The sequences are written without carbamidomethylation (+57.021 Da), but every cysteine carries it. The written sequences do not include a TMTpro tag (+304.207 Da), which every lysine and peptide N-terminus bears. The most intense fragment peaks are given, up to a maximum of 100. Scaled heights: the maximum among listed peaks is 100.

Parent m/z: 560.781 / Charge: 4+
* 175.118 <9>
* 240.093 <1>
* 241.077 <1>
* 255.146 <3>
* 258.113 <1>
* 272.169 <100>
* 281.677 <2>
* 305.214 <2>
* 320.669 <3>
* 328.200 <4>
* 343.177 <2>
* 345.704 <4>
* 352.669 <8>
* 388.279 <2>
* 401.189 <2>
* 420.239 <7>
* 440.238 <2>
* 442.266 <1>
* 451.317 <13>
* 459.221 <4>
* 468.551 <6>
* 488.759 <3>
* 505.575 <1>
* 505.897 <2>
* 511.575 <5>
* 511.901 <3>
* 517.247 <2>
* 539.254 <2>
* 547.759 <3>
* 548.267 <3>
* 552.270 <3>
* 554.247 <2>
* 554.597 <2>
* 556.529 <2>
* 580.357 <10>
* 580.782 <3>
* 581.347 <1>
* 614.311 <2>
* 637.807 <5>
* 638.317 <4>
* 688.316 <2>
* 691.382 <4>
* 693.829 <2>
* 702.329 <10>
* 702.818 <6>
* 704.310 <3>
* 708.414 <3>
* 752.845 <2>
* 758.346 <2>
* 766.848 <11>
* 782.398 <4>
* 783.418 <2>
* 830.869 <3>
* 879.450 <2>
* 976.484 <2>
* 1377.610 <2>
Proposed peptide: DQHFRGDNEEQEK
P(correct): 99%
PTMs: only the fixed ones
Share of listed intensity explained: 33%
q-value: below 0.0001
Measured neutral mass: 2239.095 Da
Ion assignments: y2-H2O++ 281.677, intact tag 305.214, b3++ 343.177, y3-H2O++ 345.704, b1 420.239, y1 451.317, b9+++ 468.551, b10+++ 511.575, b11+++ 554.247, prec-NH3++++ 556.529, y2 580.357, b7++ 580.782, b8++ 637.807, y3-NH3 691.382, b9-NH3++ 693.829, b9++ 702.329, y3 708.414, b10-NH3++ 758.346, b10++ 766.848, b11++ 830.869

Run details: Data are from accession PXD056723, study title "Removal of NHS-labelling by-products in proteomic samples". The study's record names Homo sapiens and Bos taurus. Sample conditions: strain: Expi293; material: cell line tryptic peptides; treatment: Tris quench. Proteolytic enzyme: trypsin. Which instrument and fragmentation? Orbitrap Ascend and HCD.